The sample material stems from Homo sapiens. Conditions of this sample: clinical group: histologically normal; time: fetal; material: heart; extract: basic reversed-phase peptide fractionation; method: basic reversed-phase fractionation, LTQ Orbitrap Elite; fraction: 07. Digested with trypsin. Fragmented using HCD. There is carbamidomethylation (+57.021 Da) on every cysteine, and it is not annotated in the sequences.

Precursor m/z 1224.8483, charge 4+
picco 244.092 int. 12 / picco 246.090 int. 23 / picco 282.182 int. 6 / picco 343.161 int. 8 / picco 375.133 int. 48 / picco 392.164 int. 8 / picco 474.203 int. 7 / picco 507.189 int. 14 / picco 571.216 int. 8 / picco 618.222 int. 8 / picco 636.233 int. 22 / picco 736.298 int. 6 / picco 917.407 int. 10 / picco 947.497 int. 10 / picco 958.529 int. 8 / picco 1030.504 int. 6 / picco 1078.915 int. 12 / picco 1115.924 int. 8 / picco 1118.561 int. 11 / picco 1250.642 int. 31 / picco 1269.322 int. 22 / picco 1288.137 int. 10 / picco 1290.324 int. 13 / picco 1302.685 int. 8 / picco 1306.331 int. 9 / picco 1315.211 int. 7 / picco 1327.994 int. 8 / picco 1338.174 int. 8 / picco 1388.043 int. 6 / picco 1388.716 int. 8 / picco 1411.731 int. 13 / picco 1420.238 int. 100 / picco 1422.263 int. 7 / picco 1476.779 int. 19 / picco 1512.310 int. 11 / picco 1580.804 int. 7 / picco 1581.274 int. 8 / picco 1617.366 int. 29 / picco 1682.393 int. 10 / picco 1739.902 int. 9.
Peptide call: MNEVDFYEPFM[+15.9949]DEPIAIPNKPYTEEELVEFVKEHQRPTLR
Confidence: 90%
Not ruled out: none found
Modified residues: oxidation on M11; Mass error: +3.6 ppm; Share of listed intensity explained: 65%; Neutral mass: 4895.364 Da
Interpreted peaks:
internal-NE 244.092
b2 246.090
internal-PIA 282.182
internal-NEV 343.161
b3 375.133
internal-PFM[+15.9949] 392.164
b4 474.203
internal-PFM[+15.9949]D 507.189
b5-H2O 571.216
internal-PFM[+15.9949]DE 636.233
b6 736.298
y20++ 1250.642
y32+++ 1290.324
y23-NH3++ 1411.731
y23++ 1420.238
y24++ 1476.779
y25++ 1512.310
y27++ 1617.366